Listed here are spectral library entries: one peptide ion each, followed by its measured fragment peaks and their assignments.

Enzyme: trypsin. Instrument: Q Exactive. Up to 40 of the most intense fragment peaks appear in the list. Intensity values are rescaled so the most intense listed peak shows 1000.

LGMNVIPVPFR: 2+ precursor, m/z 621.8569
BEGIN PEAKS
peak 104.053 I=208 immonium M
peak 112.047 I=19
peak 120.081 I=76 immonium F
peak 136.076 I=55
peak 158.093 I=34 y(1)-NH3
peak 171.113 I=31 b(2)
peak 175.119 I=199 y(1)
peak 186.124 I=52 internal-NV-CO
peak 189.069 I=40 internal-GM
peak 214.119 I=47 internal-NV
peak 217.134 I=39 internal-PF-CO
peak 225.159 I=21
peak 245.128 I=48 internal-PF
peak 246.091 I=103 internal-MN
peak 303.112 I=76 internal-GMN
peak 327.203 I=31 internal-NVI
peak 345.158 I=43 internal-MNV
peak 371.175 I=45
peak 374.185 I=27
peak 399.165 I=37 b(4)-NH3
peak 402.218 I=167 y(3)-NH3
peak 416.196 I=72 b(4)
peak 419.239 I=152 y(3)
peak 464.210 I=25
peak 470.245 I=84
peak 487.269 I=41 a(5)
peak 498.239 I=23 b(5)-NH3
peak 515.263 I=47 b(5)
peak 579.238 I=22
peak 598.334 I=40 y(5)-NH3
peak 615.361 I=1000 y(5)
peak 663.416 I=25
peak 728.447 I=372 y(6)
peak 778.453 I=28
peak 827.516 I=120 y(7)
peak 876.474 I=27
peak 941.561 I=107 y(8)
peak 942.545 I=29
peak 1129.606 I=48 y(10)
peak 1241.650 I=653
END PEAKS
Certainty: 0.99